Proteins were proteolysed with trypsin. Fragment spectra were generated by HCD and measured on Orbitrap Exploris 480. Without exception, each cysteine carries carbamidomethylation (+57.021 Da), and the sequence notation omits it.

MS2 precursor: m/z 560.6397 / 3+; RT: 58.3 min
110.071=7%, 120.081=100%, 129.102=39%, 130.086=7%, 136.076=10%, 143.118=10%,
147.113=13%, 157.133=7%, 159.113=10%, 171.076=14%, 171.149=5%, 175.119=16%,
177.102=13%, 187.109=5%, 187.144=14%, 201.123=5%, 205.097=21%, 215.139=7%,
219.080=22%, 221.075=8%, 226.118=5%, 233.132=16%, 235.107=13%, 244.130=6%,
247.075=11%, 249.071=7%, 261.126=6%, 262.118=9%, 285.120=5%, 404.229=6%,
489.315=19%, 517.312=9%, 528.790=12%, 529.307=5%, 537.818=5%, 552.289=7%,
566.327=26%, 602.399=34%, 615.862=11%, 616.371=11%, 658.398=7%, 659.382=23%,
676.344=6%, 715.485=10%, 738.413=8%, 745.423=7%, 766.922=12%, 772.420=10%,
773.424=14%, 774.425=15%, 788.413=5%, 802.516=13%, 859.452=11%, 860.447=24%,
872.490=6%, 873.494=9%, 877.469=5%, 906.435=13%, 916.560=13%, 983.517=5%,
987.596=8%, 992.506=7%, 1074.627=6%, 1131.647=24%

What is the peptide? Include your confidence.
FGGTSVGSANSILSVKR (prob. 99%)

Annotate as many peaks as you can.
- 120.081: imm F
- 159.113: int(SV-CO)
- 175.119: y1
- 177.102: a2
- 187.109: int(SV)
- 201.123: int(SI)
- 205.097: b2
- 226.118: int(SVG-H2O)
- 244.130: int(SVG)
- 262.118: b3
- 489.315: y4
- 529.307: y10-NH3^2+
- 537.818: y10^2+
- 566.327: y11^2+
- 602.399: y5
- 615.862: y12^2+
- 659.382: y13^2+
- 715.485: y6
- 738.413: y15^2+
- 766.922: y16^2+
- 802.516: y7
- 916.560: y8
- 987.596: y9
- 1074.627: y10
- 1131.647: y11

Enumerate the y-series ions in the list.
y1, y4, y5, y6, y7, y8, y9, y10, y11, y12, y13, y15 and y16.